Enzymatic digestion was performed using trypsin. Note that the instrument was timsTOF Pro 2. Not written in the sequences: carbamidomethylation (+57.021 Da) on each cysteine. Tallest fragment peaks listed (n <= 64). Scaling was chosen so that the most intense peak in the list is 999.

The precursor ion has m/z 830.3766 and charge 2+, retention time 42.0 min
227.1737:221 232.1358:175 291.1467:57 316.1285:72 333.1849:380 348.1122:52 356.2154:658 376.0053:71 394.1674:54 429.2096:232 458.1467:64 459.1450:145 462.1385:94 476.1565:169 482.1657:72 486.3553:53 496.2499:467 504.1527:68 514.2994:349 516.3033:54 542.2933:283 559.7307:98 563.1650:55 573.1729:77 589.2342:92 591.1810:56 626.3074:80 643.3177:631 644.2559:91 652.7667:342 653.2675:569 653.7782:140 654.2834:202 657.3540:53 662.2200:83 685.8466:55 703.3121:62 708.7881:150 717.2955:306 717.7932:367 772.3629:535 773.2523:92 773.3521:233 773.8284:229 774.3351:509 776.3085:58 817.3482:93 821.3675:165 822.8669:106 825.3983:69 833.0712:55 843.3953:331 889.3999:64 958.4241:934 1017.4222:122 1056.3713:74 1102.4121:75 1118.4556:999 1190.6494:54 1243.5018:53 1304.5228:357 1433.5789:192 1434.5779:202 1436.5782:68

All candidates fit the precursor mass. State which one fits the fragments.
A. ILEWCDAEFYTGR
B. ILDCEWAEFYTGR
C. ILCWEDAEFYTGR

A, that is, ILEWCDAEFYTGR. Series b and y, matched ions: 19 for A, 12 for B and 13 for C.

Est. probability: 99%
Peaks accounted for:
y9: 1118.4556
y8: 958.4241
b3: 356.2154
y5: 643.3177
y6: 772.3629
y4: 496.2499
y3: 333.1849
y11(2+) M+1: 717.7932
y10: 1304.5228
a4: 514.2994
y10(2+): 652.7667
y7: 843.3953
y11(2+): 717.2955
b4: 542.2933
int(LEW): 429.2096
y12(2+): 773.8284
b2: 227.1737
y11 M+1: 1434.5779
y11: 1433.5789
y2: 232.1358
int(EWC): 476.1565
precursor-H2O(2+): 821.3675
y11-NH3(2+): 708.7881
b8: 1017.4222
y9(2+): 559.7307
int(WCD): 462.1385
b6: 817.3482
y10-NH3(2+): 644.2559
int(EW): 316.1285
y7-H2O: 825.3983
int(EWC-H2O): 458.1467
int(EWCD): 591.1810